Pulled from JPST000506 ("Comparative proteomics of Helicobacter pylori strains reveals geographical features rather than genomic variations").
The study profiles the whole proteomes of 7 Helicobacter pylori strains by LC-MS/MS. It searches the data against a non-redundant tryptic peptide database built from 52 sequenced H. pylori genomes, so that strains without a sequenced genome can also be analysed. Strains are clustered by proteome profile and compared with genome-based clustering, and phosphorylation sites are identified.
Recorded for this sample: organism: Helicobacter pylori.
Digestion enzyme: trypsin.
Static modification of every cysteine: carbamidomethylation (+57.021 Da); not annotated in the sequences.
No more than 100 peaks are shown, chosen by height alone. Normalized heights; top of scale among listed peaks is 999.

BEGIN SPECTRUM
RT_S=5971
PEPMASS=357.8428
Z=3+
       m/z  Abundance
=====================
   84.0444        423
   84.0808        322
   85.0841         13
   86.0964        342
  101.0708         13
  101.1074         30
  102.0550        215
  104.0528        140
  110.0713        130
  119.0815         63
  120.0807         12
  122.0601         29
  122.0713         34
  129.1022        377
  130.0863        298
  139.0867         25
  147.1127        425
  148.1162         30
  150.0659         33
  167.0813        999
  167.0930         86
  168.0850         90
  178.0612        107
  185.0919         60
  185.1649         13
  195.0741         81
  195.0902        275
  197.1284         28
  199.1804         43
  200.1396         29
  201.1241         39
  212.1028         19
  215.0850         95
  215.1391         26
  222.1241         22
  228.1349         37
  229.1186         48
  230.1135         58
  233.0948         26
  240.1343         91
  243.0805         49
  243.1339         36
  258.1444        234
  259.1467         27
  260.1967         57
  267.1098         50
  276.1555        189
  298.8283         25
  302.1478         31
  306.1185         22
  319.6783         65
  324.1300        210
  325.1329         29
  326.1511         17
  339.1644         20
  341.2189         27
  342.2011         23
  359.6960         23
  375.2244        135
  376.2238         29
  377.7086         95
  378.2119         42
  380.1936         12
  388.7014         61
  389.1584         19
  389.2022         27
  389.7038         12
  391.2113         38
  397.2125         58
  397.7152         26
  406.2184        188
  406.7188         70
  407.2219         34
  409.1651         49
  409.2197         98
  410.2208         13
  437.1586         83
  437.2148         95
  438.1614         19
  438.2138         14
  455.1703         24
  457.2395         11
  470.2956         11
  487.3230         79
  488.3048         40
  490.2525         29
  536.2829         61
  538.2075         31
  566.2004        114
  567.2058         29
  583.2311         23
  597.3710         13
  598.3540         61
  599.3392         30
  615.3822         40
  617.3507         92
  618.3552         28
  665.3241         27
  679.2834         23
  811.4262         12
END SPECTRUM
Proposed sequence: EMGHEIVEK 99%
Modified residues: none
Theoretical neutral mass: 1070.5066 Da
Mass error: -0.1 ppm
Source protein: Glutamyl-tRNA(Gln) amidotransferase subunit A (gatA, P56114)
Position in protein: 261-269
Organism: Helicobacter pylori
Observed mass: 1070.507 Da
Fragment annotation:
ion	m/z
immonium E-H2O	84.0444
immonium K-NH3	84.0808
immonium K-NH3 13C	85.0841
immonium L/I	86.0964
immonium K	101.1074
a1	102.0550
immonium M	104.0528
immonium H	110.0713
y1-H2O	129.1022
y1-NH3	130.0863
y1	147.1127
y1 13C	148.1162
a2	233.0948
b2-H2O	243.0805
y2-H2O	258.1444
y2-H2O 13C	259.1467
y2	276.1555
internal GHE-H2O	306.1185
internal GHE	324.1300
internal GHE 13C	325.1329
internal EIV	342.2011
y3	375.2244
y3 13C	376.2238
y6^2	377.7086
y6^2 13C	378.2119
internal HEI	380.1936
y7-H2O^2	397.2125
y7-H2O^2 13C	397.7152
y7^2	406.2184
y7^2 13C	406.7188
y7^2 13C2	407.2219
b4-H2O	437.1586
internal GHEI	437.2148
b4-H2O 13C	438.1614
internal GHEI 13C	438.2138
b4	455.1703
y4-H2O	470.2956
y4	488.3048
b5-H2O	566.2004
b5-H2O 13C	567.2058
y5-H2O	599.3392
y5	617.3507
y5 13C	618.3552
b6-H2O	679.2834
y7	811.4262